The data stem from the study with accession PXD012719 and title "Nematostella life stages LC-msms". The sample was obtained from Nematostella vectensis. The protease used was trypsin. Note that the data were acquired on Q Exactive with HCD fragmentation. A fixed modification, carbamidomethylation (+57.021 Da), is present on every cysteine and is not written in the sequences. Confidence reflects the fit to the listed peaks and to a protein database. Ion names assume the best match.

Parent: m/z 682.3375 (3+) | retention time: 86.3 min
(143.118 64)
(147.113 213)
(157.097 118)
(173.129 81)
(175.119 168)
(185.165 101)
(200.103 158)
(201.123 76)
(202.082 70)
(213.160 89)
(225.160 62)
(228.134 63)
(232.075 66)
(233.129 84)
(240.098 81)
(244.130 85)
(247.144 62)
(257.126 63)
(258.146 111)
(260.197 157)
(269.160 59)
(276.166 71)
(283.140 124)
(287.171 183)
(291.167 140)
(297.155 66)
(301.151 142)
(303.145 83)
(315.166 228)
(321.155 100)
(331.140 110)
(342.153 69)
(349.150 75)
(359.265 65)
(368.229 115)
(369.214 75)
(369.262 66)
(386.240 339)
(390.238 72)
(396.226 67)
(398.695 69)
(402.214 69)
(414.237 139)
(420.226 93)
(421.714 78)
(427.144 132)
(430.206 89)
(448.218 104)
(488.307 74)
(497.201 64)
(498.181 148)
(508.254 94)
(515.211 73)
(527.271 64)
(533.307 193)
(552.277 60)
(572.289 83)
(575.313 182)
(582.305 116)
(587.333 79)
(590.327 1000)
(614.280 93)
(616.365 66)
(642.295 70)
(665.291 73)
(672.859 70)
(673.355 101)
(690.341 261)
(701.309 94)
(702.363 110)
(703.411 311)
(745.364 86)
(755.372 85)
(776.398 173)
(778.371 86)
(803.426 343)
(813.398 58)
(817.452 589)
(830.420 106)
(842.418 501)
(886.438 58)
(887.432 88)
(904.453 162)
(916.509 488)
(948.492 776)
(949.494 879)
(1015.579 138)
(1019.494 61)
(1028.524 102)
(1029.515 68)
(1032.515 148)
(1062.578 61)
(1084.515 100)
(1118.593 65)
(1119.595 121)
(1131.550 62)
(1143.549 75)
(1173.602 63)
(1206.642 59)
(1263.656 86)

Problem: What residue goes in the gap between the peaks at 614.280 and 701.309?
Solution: The gap is 87.029, which matches serine (S), residue mass 87.032.

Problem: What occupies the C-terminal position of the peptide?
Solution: Lysine (K).

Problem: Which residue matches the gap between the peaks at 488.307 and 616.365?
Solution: The observed gap, 128.058, agrees with the residue mass of glutamine (Q), 128.059.

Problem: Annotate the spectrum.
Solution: y1 at 147.113, y2 at 260.197, y3 at 359.265, y4 at 488.307, y5 at 616.365, y6 at 776.398, y7 at 904.453, y8 at 1032.515, b2 at 200.103, b5 at 515.211, b6 at 614.280, b7 at 701.309, y7-H2O at 886.438, y7-NH3 at 887.432, y8-NH3++ at 508.254, y9-NH3 at 1143.549, b4-NH3 at 427.144, b5-H2O at 497.201, b5-NH3 at 498.181, a3 at 301.151

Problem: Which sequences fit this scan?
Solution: QAEDAVSLAQQQCQEVLK
Confidence: very high, 99%